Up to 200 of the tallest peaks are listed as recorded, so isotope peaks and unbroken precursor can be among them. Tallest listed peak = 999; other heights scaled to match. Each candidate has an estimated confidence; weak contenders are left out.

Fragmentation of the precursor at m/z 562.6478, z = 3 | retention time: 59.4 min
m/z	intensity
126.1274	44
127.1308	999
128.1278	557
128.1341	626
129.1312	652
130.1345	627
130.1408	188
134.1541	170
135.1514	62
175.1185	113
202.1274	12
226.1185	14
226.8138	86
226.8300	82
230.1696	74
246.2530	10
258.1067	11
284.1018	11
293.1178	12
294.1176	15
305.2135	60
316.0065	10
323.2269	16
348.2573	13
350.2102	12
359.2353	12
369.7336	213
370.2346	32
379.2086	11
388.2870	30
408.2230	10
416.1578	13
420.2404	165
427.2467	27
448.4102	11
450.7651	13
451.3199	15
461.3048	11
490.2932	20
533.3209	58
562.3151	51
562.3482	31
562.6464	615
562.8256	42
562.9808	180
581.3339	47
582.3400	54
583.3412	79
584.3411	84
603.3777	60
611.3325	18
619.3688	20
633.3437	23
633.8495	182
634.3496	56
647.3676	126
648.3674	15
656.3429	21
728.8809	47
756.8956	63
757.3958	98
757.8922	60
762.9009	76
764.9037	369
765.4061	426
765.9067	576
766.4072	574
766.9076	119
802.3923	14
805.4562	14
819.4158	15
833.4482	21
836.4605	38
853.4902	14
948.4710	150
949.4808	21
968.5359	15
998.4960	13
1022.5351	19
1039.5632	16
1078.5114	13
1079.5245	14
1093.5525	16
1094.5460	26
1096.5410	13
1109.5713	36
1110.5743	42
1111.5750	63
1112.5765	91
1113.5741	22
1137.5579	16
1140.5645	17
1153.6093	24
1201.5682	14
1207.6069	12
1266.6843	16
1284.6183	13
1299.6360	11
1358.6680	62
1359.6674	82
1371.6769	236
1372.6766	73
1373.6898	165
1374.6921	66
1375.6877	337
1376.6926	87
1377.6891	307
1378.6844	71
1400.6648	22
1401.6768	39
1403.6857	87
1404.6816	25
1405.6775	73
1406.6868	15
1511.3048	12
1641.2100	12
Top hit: (+304.21)-DINWDMK(+304.21)R
Probability correct: 99%
Competing matches: none
Chemical formula: C62[13C]14H122N16[15N]4O20S
Theoretical neutral mass: 1684.9216 Da
Backbone bonds with an ion: 6 of 7
Precursor neutral mass: 1684.922 Da
Residues the ladder does not order: M6-K7
Identified fragments: 126.1274 reporter ion; 127.1308 reporter ion; 128.1278 reporter ion; 128.1341 reporter ion; 129.1312 reporter ion; 130.1345 reporter ion; 130.1408 reporter ion; 134.1541 reporter ion; 135.1514 reporter ion; 175.1185 y1; 305.2135 tag ion; 369.7336 y3^2+; 370.2346 y3^2+ iso1; 416.1578 internal NWD; 420.2404 b1; 427.2467 y4^2+; 533.3209 b2; 562.6464 precursor^3+; 562.9808 precursor^3+ iso1; 619.3688 a3; 633.8495 y7^2+; 634.3496 y7^2+ iso1; 647.3676 b3; 648.3674 b3 iso1; 805.4562 a4; 833.4482 b4; 836.4605 y4-NH3; 853.4902 y4; 948.4710 b5; 949.4808 b5 iso1; 1022.5351 y5-NH3; 1039.5632 y5; 1153.6093 y6; 1266.6843 y7

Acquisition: The digestion used trypsin. Source instrument: Orbitrap Fusion Lumos.